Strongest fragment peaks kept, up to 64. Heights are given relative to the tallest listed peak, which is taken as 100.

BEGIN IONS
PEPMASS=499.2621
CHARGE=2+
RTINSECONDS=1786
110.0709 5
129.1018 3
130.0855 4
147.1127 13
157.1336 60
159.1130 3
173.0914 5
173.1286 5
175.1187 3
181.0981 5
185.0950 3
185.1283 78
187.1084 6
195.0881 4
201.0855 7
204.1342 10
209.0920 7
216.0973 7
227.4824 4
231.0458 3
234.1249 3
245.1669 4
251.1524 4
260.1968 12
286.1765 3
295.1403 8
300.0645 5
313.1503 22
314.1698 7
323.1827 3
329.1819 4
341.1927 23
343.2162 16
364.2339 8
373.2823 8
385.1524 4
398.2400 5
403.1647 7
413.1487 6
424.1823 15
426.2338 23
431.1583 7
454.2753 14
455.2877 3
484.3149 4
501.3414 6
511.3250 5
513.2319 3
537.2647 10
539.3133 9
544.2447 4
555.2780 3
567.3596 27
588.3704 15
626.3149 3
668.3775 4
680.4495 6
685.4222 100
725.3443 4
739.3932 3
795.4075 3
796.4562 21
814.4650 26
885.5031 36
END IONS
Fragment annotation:
  147.1127 y1
  204.1342 y2
  341.1927 y3
  454.2753 y4
  567.3596 y5
  680.4495 y6
  231.0458 b2
  431.1583 b4
  544.2447 b5
  129.1018 y1-H2O
  130.0855 y1-NH3
  187.1084 y2-NH3
  323.1827 y3-H2O
  300.0645 b3-H2O
  413.1487 b4-H2O
  403.1647 a4
  110.0709 imm(H)
Ranking:
1. C[Pyro-carbamidomethyl]SSILIHGK	0.75
Measured neutral mass: 996.510 Da

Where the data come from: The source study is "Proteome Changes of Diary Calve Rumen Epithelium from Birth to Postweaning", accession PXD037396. Biological source: Bos taurus. Experimental condition: strain: Holstein; material: rumen epithelium. The enzyme used for digestion was trypsin. Instrument: Q Exactive HF (fragmentation by HCD).